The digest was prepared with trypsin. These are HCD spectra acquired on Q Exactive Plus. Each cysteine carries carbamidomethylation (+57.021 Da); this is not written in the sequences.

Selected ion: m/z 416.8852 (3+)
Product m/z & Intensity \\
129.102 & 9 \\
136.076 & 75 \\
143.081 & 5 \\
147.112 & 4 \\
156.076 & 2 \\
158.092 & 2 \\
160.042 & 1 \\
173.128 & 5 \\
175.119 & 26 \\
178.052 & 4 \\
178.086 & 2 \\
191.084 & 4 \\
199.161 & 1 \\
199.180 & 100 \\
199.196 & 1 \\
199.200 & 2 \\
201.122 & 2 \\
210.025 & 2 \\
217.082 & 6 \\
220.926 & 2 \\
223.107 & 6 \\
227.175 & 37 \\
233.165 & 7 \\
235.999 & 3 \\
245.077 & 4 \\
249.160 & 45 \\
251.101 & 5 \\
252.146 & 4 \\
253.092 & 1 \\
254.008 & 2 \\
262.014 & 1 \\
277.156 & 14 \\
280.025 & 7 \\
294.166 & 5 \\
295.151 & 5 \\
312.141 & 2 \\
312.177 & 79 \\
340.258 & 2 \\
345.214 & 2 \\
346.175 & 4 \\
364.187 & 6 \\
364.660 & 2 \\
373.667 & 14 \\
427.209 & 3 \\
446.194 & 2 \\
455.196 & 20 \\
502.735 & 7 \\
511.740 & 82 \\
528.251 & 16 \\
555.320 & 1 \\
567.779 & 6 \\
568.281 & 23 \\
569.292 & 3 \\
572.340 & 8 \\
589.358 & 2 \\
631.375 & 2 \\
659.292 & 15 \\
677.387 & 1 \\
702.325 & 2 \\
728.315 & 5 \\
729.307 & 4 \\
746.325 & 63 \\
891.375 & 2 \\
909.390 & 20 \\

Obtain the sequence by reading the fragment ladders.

Neutral precursor mass: 1247.634 Da, from m/z 416.8852 at charge 3+.

y series | from C-terminus | start H2O + H+ (19.018):
y1 175.119: +156.101 = R
y2 312.177: +137.058 = H
y3 427.209: +115.032 = D
y4 528.251: +101.042 = T
y5 659.292: +131.041 = M
y6 746.325: +87.033 = S
y7 909.390: +163.065 = Y
Last y ion to MH+: 339.25 = a stretch of undetermined residues

b series, read from the N-terminus, starting from a proton (1.007):
b2 227.175: +226.168 = possibly L/I + L/I
b3 340.258: +113.083 = L/I

Partial sequence: [226.168]LYSMTDHR. Any L could be I.

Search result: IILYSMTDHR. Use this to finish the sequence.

226.168 Da is II, whose residues add up to 226.168.
The peptide's calculated mass is 1247.633 Da.

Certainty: very high
Ion assignments:
| m/z | ion |
|---|---|
| 136.08 | imm(Y) |
| 158.09 | y1-NH3 |
| 175.12 | y1 |
| 199.18 | a2 |
| 217.08 | int. TD |
| 223.11 | int. YS-CO |
| 227.18 | b2 |
| 249.16 | int. LY-CO |
| 251.10 | int. YS |
| 253.09 | int. DH |
| 277.16 | int. LY |
| 294.17 | y2-H2O |
| 295.15 | y2-NH3 |
| 312.18 | y2 |
| 340.26 | b3 |
| 346.18 | int. LYS-H2O |
| 364.19 | int. LYS |
| 364.66 | y6-H2O^2+ |
| 373.67 | y6^2+ |
| 427.21 | y3 |
| 446.19 | y7-H2O^2+ |
| 455.20 | y7^2+ |
| 502.74 | y8-H2O^2+ |
| 511.74 | y8^2+ |
| 528.25 | y4 |
| 568.28 | y9^2+ |
| 572.34 | b5-H2O |
| 659.29 | y5 |
| 728.32 | y6-H2O |
| 746.33 | y6 |
| 891.38 | y7-H2O |
| 909.39 | y7 |